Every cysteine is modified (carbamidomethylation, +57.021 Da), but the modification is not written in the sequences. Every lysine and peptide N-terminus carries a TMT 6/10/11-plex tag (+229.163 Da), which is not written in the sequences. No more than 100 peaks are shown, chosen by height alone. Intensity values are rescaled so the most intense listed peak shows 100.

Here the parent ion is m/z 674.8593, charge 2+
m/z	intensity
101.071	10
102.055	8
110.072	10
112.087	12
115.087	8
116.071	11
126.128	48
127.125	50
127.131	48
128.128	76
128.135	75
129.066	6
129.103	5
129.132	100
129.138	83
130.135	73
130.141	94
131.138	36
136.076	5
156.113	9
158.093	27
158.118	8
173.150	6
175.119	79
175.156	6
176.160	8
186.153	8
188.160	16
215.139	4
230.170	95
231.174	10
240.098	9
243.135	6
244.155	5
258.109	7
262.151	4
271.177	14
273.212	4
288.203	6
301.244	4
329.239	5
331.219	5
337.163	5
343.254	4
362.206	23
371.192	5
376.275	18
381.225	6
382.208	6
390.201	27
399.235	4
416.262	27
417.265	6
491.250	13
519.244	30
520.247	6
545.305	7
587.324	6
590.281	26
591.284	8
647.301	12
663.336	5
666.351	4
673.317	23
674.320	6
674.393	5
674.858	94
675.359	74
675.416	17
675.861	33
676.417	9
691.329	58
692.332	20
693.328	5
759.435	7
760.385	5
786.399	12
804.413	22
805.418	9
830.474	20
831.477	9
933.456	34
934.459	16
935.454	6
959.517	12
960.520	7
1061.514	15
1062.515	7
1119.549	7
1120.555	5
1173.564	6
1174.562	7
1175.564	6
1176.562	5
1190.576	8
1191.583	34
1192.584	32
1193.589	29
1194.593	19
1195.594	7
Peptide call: CEATIEQLR [0.99]
Elemental formula: C53[13C]4H98N15[15N]O19S; Theoretical neutral mass: 1347.7019 Da; Precursor mass error: +1.6 ppm; Share of listed intensity explained: 79%; Bonds covered: 8 of 8; Protein match: Zinc finger CCHC domain-containing protein 8 (Zcchc8, Q9CYA6); Position in protein: 59-67; Taxon: Mus musculus
Labelled peaks: 101.071 [imm(Q)], 102.055 [imm(E)], 112.087 [imm(R-NH3)], 126.128 [tag reporter], 127.125 [tag reporter], 127.131 [tag reporter], 128.128 [tag reporter], 128.135 [tag reporter], 129.132 [tag reporter], 129.138 [tag reporter], 130.135 [tag reporter], 130.141 [tag reporter], 131.138 [tag reporter], 158.093 [y1-NH3], 175.119 [y1], 215.139 [int TI], 230.170 [whole tag], 231.174 [whole tag 13C], 240.098 [int EQ-H2O], 243.135 [int IE], 258.109 [int EQ], 271.177 [y2-NH3], 288.203 [y2], 362.206 [a1], 371.192 [int IEQ], 390.201 [b1], 399.235 [y3-NH3], 416.262 [y3], 417.265 [y3 13C], 491.250 [a2], 519.244 [b2], 520.247 [b2 13C], 545.305 [y4], 590.281 [b3], 591.284 [b3 13C], 663.336 [a4], 666.351 [p-NH3^2], 674.858 [p^2], 675.359 [p^2 13C], 675.861 [p^2 13C2], 691.329 [b4], 692.332 [b4 13C], 759.435 [y6], 786.399 [b5-H2O], 804.413 [b5], 805.418 [b5 13C], 830.474 [y7], 831.477 [y7 13C], 933.456 [b6], 934.459 [b6 13C], 959.517 [y8], 960.520 [y8 13C], 1061.514 [b7], 1062.515 [b7 13C]

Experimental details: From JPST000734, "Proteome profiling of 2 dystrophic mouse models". Taxonomy: Mus musculus. The sample: strain: C57BL/6 background; material: tibialis anterior muscle; health: mixed: healthy and Duchenne muscular dystrophy models; multiplexed genotypes: wild type, mdx, mdx52 (3 mice each); fraction: IEF fraction 45. Digest: trypsin. Fragmentation was carried out by HCD, with Q Exactive as the instrument.